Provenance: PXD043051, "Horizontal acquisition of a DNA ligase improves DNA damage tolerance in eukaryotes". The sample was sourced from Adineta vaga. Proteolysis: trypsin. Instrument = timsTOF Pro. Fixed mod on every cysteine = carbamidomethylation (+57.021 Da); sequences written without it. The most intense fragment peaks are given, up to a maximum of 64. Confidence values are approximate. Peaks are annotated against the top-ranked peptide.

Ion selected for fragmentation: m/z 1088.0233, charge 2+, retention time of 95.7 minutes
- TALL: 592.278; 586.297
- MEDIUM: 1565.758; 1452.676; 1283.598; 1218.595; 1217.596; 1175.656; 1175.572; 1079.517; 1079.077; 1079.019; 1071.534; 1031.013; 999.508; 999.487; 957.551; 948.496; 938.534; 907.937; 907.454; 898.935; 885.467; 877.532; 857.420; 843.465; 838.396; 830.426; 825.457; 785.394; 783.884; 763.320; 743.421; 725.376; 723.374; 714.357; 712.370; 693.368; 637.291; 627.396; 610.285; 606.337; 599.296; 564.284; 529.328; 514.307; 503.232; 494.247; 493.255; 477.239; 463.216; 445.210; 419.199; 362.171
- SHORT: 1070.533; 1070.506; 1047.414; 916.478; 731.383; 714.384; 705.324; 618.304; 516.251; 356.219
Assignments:
493.255	y4
606.337	y5
693.368	y6
830.426	y7
1452.676	y12
1565.758	y13
907.454	y15^2
362.171	b3
463.216	b4
610.285	b5
723.374	b6
838.396	b7
419.199	y3-17
898.935	y15-17^2
445.210	b4-18
592.278	b5-18
1079.019	parent-18^2
1079.517	parent-17^2
477.239	int(TFLD)
Best candidate: DFVTFLDYGWTHSIGNFR
Confidence in the match: 0.99
Modifications: none
Calculated mass: 2174.0221 Da
Matched intensity: 38%
Backbone bonds with an ion: 9 of 17
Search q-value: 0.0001
Precursor neutral mass: 2174.032 Da
Further peaks fit a co-eluting peptide: ILIGMVDTIFADVAQPDQAR (2+, m/z 1087.07): y5 586.297, y6 714.357, y7 785.394, b8 843.465, y9 999.487, y11 1217.596